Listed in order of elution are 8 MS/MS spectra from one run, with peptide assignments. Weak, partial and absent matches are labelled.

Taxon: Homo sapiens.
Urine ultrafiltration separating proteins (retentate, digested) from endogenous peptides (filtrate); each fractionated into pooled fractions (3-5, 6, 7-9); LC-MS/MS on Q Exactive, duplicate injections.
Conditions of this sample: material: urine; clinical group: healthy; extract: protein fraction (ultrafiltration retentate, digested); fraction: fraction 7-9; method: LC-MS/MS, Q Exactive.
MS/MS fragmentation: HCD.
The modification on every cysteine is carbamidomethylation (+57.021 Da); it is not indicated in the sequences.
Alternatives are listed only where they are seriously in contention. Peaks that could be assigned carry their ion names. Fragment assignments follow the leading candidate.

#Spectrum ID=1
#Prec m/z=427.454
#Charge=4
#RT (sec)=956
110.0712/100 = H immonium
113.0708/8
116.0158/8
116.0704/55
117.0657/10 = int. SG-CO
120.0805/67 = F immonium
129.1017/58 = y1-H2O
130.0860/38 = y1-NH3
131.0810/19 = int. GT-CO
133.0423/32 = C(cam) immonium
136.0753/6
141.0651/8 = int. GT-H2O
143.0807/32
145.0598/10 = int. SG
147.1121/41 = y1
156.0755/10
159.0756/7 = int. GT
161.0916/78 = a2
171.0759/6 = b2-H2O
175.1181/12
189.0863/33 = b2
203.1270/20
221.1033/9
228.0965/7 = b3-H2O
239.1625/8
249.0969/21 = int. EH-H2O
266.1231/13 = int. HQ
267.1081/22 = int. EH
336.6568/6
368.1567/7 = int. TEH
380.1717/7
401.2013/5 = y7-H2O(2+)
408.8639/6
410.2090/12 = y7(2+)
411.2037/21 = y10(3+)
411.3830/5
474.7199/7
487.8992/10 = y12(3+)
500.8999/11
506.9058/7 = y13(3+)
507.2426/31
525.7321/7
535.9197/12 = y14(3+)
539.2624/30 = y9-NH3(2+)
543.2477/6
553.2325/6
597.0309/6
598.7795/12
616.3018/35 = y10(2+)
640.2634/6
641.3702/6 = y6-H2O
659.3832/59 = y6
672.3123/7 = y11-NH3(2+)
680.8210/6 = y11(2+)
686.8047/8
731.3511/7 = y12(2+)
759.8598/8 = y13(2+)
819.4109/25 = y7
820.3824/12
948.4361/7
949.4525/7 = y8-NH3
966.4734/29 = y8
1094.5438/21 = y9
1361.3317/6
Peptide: TSGTEHQFCGGRLEK (prob. 99%)
Modified residues: only the fixed ones

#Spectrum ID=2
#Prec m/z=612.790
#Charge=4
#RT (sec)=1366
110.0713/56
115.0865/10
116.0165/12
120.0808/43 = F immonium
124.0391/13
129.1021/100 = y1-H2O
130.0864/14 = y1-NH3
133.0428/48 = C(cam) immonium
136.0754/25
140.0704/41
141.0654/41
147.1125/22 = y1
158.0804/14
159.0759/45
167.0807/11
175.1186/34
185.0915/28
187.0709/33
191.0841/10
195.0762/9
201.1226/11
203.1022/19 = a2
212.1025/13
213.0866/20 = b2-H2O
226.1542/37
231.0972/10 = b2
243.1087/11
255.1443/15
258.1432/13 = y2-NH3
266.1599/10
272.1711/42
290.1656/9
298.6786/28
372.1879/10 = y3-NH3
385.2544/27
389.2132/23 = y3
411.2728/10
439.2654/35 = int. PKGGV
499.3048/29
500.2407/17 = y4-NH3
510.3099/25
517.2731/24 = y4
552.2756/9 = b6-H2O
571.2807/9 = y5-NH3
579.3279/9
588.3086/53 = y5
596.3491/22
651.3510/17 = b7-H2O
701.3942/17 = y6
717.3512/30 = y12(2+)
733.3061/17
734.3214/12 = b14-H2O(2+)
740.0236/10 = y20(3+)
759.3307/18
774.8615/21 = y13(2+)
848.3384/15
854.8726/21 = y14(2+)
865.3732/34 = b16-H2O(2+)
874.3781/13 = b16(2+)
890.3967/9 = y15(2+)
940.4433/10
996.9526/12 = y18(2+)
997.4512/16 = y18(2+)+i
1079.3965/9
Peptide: ETPKGGVACDCRPGFDLAQNQK (prob. 99%)
Modified residues: only the fixed ones

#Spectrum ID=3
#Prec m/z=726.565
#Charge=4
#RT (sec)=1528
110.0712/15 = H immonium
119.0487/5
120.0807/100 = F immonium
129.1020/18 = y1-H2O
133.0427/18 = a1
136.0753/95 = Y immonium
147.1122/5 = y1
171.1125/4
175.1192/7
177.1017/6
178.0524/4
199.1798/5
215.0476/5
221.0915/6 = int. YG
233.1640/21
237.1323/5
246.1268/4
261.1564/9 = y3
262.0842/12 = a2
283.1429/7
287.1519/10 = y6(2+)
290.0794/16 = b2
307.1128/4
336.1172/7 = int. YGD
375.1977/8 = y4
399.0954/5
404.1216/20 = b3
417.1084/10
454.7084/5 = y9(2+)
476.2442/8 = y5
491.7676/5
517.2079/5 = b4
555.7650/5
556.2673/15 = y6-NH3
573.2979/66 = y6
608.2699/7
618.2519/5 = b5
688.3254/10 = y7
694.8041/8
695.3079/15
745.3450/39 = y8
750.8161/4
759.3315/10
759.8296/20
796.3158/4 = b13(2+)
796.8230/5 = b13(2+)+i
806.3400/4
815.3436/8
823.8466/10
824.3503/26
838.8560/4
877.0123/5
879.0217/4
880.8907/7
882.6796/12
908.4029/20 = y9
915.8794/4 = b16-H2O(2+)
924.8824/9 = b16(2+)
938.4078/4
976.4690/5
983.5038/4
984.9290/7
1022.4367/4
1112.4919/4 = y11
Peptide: CENLTTGKHCETCISGFYGDPTNGGK (prob. 99%)
Modified residues: only the fixed ones

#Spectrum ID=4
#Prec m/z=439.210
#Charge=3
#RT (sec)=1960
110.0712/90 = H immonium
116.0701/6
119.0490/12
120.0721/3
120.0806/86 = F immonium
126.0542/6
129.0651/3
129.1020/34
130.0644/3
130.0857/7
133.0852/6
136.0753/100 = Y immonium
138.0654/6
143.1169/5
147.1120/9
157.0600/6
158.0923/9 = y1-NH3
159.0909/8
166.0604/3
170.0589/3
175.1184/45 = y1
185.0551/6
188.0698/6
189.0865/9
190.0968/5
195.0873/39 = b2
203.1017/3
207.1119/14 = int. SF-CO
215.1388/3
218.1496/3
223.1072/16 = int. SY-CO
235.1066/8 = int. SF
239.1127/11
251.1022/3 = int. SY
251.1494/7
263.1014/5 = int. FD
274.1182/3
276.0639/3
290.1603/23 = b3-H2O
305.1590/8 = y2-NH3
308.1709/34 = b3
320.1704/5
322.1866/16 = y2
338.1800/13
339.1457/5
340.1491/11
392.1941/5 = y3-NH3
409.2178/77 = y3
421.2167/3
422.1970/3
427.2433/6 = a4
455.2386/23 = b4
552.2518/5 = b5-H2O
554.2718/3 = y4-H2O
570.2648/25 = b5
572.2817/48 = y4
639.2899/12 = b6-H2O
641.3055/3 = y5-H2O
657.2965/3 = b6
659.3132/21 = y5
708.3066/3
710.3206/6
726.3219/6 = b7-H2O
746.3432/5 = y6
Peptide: HGLFDSSYSFR (prob. 90%)
Modified residues: none

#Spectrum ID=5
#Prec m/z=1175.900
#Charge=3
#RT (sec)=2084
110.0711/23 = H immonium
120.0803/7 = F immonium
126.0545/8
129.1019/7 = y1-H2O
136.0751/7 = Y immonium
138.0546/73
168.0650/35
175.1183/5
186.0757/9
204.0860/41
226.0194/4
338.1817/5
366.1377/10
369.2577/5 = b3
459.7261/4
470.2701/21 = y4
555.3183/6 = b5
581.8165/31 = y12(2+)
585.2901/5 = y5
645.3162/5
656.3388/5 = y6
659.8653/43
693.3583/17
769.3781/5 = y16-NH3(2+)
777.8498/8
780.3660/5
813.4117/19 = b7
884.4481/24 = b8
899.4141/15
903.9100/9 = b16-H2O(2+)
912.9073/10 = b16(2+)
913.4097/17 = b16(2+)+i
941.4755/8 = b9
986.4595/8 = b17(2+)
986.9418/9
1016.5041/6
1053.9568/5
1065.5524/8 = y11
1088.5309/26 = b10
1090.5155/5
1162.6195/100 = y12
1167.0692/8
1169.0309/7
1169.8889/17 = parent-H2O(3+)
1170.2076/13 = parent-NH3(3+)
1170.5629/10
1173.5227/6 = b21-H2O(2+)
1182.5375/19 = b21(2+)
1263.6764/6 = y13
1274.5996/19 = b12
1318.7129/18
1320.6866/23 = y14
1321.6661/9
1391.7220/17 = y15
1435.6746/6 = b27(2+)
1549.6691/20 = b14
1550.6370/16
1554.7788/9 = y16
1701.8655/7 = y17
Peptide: RLVGEEEAGFGECDKFFYAGTPPAGLAADSHVK (prob. 99%)
Modified residues: only the fixed ones

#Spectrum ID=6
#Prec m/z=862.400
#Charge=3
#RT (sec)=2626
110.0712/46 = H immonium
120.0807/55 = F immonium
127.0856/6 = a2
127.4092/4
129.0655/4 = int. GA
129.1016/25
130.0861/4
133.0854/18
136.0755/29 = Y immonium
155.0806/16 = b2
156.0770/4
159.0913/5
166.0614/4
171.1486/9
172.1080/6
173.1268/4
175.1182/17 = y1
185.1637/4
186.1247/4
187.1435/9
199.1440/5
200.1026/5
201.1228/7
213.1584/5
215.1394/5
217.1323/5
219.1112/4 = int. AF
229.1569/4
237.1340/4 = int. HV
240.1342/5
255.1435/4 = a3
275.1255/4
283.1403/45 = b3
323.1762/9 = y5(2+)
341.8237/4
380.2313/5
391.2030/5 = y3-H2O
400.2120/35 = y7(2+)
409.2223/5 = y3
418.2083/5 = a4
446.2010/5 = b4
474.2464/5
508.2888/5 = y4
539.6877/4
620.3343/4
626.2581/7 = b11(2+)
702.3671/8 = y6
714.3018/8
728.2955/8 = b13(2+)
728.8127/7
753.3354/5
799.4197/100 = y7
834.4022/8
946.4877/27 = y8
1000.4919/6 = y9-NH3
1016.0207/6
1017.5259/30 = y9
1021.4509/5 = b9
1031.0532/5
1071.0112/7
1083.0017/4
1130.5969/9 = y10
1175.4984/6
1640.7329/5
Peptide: PGQYGAYFHDDGFLAFPGHVFSR (prob. 90%)
Modified residues: none

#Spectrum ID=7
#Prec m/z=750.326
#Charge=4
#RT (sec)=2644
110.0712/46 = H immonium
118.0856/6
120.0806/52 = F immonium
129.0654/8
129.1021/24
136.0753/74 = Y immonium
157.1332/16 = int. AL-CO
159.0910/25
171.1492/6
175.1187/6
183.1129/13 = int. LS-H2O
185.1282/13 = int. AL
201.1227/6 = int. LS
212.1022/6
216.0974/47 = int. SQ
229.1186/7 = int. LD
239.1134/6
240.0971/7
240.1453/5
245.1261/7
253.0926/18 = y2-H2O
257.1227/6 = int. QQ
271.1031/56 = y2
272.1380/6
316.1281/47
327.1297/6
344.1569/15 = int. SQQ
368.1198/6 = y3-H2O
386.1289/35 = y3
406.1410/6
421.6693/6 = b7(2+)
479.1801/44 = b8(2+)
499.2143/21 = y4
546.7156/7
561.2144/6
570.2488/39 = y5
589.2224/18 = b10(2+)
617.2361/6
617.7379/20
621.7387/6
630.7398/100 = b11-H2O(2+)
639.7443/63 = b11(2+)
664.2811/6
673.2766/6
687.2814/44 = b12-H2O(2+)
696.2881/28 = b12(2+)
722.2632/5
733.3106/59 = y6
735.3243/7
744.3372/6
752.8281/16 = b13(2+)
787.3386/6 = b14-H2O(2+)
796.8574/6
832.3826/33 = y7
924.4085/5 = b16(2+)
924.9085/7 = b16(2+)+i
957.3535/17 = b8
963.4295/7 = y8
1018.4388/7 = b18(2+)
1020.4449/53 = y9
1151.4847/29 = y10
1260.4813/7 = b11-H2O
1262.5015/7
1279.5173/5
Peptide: HM(ox)HFDGTDYGTLLSQQMGMVYALDHD (prob. 99%)
Modified residues: oxidation on M2

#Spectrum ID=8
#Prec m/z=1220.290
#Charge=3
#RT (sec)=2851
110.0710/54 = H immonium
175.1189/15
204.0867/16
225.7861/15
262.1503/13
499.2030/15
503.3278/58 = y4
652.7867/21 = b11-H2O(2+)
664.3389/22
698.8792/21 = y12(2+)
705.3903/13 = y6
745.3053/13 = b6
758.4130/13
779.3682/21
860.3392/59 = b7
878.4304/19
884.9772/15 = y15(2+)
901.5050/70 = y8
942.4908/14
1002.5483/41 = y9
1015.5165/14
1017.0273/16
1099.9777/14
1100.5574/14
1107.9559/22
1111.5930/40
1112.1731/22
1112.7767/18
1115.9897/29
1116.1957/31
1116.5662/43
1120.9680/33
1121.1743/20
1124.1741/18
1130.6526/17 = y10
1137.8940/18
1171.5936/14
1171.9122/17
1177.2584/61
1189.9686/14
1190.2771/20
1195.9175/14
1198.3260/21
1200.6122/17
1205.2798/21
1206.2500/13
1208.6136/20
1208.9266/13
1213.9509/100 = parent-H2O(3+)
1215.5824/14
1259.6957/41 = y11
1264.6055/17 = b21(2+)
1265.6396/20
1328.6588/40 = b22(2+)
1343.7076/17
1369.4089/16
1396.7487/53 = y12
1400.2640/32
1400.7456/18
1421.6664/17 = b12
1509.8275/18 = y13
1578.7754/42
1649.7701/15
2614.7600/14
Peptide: RMPCAEDYLSVVLNQLCVLHEKTPVSDRVTK selected as M+1 (prob. 60%); else RMPCAEDYLSVVLN(deam)QLCVLHEKTPVSDRVTK (prob. 30%)